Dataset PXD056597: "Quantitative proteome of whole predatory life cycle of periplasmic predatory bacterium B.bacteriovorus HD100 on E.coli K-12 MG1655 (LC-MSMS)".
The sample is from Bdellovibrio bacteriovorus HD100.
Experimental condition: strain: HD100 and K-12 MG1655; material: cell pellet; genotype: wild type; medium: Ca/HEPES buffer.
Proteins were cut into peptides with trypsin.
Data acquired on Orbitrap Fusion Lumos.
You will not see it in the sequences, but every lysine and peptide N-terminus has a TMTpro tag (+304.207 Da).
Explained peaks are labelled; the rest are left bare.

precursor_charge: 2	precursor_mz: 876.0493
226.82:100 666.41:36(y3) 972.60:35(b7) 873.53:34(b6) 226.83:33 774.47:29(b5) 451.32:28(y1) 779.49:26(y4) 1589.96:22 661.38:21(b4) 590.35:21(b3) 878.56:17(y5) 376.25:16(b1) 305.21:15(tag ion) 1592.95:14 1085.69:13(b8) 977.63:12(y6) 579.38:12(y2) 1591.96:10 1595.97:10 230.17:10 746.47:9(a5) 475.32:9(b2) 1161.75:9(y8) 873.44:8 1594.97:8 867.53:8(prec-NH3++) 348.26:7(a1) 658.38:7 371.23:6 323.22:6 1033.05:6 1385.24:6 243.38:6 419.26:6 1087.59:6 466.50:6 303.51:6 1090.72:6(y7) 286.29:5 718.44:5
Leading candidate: AVDALVVLSQK (prob. 0.99)
Molecular formula: C67[13C]14H141N15[15N]4O22; Precursor mass error: -0.5 ppm; Matched intensity: 56%; Cleavages seen: 10 of 10; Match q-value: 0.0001; Protein's organism: Bdellovibrio bacteriovorus